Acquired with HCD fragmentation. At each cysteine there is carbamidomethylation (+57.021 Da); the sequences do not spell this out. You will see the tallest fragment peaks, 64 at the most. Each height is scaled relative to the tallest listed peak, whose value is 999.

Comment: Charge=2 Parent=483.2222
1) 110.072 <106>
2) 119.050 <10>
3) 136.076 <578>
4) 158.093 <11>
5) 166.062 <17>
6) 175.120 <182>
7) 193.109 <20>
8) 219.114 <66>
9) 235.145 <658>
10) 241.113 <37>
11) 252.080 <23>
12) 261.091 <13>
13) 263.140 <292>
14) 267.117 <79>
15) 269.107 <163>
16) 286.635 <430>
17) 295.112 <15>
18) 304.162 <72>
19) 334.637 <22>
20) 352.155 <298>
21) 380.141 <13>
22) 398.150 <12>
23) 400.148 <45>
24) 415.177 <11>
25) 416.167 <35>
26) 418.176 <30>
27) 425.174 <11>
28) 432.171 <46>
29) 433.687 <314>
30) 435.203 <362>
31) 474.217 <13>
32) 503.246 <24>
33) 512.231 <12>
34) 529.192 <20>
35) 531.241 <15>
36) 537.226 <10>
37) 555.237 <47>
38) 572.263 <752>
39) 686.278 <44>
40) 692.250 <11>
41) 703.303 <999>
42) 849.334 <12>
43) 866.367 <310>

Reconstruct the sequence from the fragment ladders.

With a charge of 2+, the precursor at m/z 483.2222 amounts to 964.430 Da as a neutral molecule.

Reading from the C-terminal end, the y series starts at water plus a proton (19.018):
y1 175.120: +156.102 = R
y2 304.162: +129.042 = E
y3 435.203: +131.041 = M
y4 572.263: +137.060 = H
y5 703.303: +131.040 = M
y6 866.367: +163.064 = Y
Step from the final y ion to the whole peptide (MH+): 99.07 = V

b series, read from the N-terminus, starting from a proton (1.007):
b2 263.140: +262.133 = maybe V + Y; order not shown
b4 531.241: +268.101 = maybe H + M; order not shown
End of the b ladder to MH+ - H2O: 416.19 = an unresolved gap

The match is the peptide VYMHMER. Its calculated mass is 964.426 Da.

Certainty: secure
Fragment ions: y1 (175.120) | y2 (304.162) | y3 (435.203) | y4 (572.263) | y4++ (286.635) | y5 (703.303) | y5++ (352.155) | y6 (866.367) | y6++ (433.687) | b2 (263.140) | b4 (531.241) | y1-NH3 (158.093) | y3-NH3 (418.176) | y4-NH3 (555.237) | y5-NH3 (686.278) | y6-NH3 (849.334) | y6-NH3++ (425.174) | a2 (235.145) | a4 (503.246) | p-H2O++ (474.217) | MH-CO internal (241.113) | ME internal (261.091) | YM-CO internal (267.117) | MH internal (269.107) | YM internal (295.112) | HME-H2O internal (380.141) | HME internal (398.150) | MHM internal (400.148) | YMH internal (432.171) | MHME internal (529.192) | immonium H (110.072) | immonium Y (136.076)